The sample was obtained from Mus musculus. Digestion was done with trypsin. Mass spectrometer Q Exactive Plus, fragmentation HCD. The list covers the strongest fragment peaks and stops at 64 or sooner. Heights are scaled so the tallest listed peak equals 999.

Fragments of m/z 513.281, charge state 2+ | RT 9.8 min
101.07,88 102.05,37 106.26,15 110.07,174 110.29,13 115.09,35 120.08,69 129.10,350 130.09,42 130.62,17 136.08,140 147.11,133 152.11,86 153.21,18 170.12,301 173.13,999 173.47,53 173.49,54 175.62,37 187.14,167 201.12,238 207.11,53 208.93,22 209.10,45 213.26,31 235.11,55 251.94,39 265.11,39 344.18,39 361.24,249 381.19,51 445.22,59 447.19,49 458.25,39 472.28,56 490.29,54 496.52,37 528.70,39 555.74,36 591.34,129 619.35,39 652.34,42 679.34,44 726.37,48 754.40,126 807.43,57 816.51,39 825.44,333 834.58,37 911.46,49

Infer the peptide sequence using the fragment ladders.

Precursor m/z 513.281, charge 2+, neutral mass 1024.547 Da.

y series (read from the C-terminus; start 19.018, water plus a proton):
y1 147.11: +128.09 = K
y ion 361.24: +214.13 = possibly L/I + T (order not shown)
y ion 490.29: +129.05 = E
y ion 591.34: +101.05 = T
y ion 754.40: +163.06 = Y
y ion 825.44: +71.04 = A
From the end of the y ladder to the whole peptide (MH+): 200.11 = possibly L/I + S, or T + V (order not shown)

The steps fix {200.11}AYTE{214.13}K, where a mass stands for residues that they leave open.

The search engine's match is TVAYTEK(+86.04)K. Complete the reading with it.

TV weighs 200.116, for the gap of 200.11.
K(+86.04) weighs 214.132, for the gap of 214.13.
Peptide mass: 1024.544 Da (calculated).

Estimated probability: 0.90
Fragment matches:
* 173.13 = a2
* 129.10 = y1-H2O
* 825.44 = y6
* 361.24 = y2
* 201.12 = b2
* 136.08 = Imm-Y
* 147.11 = y1
* 591.34 = y4
* 754.40 = y5
* 807.43 = y6-H2O
* 472.28 = y3-H2O
* 235.11 = internal AY
* 490.29 = y3
* 207.11 = internal AY-CO
* 130.09 = y1-NH3
* 344.18 = internal EK(+86.04)
* 102.05 = Imm-E